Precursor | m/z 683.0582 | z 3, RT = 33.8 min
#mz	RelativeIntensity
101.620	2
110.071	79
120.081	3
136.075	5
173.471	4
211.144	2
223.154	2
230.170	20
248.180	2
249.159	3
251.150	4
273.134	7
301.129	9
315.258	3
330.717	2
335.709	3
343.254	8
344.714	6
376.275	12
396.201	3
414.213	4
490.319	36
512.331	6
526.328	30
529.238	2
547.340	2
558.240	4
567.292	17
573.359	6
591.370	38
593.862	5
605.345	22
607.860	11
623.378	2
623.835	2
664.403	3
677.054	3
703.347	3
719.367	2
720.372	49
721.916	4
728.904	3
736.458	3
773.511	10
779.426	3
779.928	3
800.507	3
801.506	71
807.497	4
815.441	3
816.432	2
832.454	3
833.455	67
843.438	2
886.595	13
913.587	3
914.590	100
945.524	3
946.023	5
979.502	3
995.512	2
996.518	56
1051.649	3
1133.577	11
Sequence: [TMT6plex]-IFTPLLHYLDDNK[TMT6plex]
Assignment confidence: 99%
Other possibilities: none
Modified residues: a TMT 6/10/11-plex tag on the N-terminus and a TMT 6/10/11-plex tag on K13; Monoisotopic mass: 2046.1556 Da; Intensity explained: 90%; Bonds covered: 11 of 12; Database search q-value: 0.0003; Taxon: Chaetomium thermophilum; Precursor neutral mass: 2046.153 Da; Residues the ladder does not order: P4-L5
Ions assigned: Imm-H 110.071, Imm-F 120.081, Imm-Y 136.075, internal-PL 211.144, internal-LH-CO 223.154, whole tag 230.170, internal-LH 251.150, internal-HY-CO 273.134, internal-HY 301.129, a1+ 315.258, b1+ 343.254, y1+ 376.275, internal-LHY 414.213, b2+ 490.319, b7++ 526.328, internal-HYLD 529.238, y7++ 567.292, b3-H2O+ 573.359, b3+ 591.370, y3+ 605.345, b8++ 607.860, y8++ 623.835, b9++ 664.403, p-H2O+++ 677.054, y4-NH3+ 703.347, y4+ 720.372, b10++ 721.916, y10++ 728.904, a5+ 773.511, b11++ 779.426, b11++ 13C 779.928, b5+ 801.506, y5-H2O+ 815.441, y5-NH3+ 816.432, y5+ 833.455, a6+ 886.595, b6+ 914.590, y6+ 996.518, b7+ 1051.649, y7+ 1133.577

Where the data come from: Source species: Thermochaetoides thermophila. Conditions of this sample: strain: CGMCC 3.17990; material: mycelium; medium: CCM medium; time: 3 days growth; temperature: 30, 50 and 55 °C mixed in one TMT set; fraction: 17. The protease here was trypsin. Spectra were recorded on Q Exactive Plus using HCD fragmentation.